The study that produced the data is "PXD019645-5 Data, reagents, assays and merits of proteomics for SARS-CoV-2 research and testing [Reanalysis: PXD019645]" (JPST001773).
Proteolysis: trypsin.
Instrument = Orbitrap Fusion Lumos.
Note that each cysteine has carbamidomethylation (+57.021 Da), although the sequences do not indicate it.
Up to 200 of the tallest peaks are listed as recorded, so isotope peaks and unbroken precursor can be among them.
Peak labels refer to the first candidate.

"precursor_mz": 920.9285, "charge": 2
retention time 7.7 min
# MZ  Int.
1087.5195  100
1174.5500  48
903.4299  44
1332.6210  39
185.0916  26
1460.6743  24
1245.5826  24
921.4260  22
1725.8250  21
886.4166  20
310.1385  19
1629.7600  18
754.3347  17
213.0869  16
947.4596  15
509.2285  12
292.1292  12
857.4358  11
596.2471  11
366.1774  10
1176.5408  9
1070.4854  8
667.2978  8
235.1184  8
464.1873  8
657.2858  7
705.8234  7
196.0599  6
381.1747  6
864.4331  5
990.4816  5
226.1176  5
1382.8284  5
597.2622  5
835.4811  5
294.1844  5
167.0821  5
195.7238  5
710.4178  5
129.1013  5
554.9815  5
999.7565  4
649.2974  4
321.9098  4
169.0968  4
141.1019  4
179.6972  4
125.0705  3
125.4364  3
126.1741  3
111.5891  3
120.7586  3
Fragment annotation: int(PA-CO) = 141.1019, int(PA) = 169.0968, a2 = 185.0916, b2 = 213.0869, int(PAG) = 226.1176, b3-H2O = 292.1292, b3 = 310.1385, b4 = 381.1747, b6 = 509.2285, y5 = 596.2471, b8-H2O = 649.2974, b8 = 667.2978, b9 = 754.3347, y8-NH3 = 886.4166, y8 = 903.4299, y9 = 990.4816, y10-NH3 = 1070.4854, y10 = 1087.5195, y11 = 1174.5500, y12 = 1245.5826, b15 = 1332.6210, y15 = 1460.6743, y18 = 1725.8250
Call: DPPAGASASPSPPLSSCSR - 0.99
Theoretical neutral mass: 1839.8421 Da
Bond coverage: 12 of 18
Precursor neutral mass: 1839.842 Da
Residues whose order the peaks leave open: G5-A6, P12-L14, S16-R19